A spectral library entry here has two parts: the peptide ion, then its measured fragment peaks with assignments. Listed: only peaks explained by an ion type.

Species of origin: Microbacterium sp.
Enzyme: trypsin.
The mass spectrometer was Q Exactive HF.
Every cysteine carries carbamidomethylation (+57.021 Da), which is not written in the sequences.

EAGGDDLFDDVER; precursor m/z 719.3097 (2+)
780.352, 100 [y6]
633.283, 50 [y5]
173.092, 42 [a2]
893.437, 40 [y7]
183.076, 37 [b2-H2O]
1237.537, 37 [y11]
345.104, 36 [internal GGDD]
175.119, 34 [y1]
1008.461, 33 [y8]
527.173, 30 [b6-H2O]
518.256, 28 [y4]
230.077, 27 [internal GGD]
403.229, 24 [y3]
304.160, 16 [y2]
297.118, 13 [b4-H2O]
288.083, 12 [internal GDD]
201.087, 12 [b2]
1180.519, 11 [y10]
1123.486, 11 [y9]
102.055, 10 [a1]
240.097, 9 [b3-H2O]
115.051, 8 [internal GG]
120.081, 8 [imm(F)]
158.092, 7 [y1-NH3]
173.056, 4 [internal GD]
201.123, 3 [internal DL-CO]
229.118, 3 [internal DL]
640.259, 3 [b7-H2O]
Confidence in the match: 99%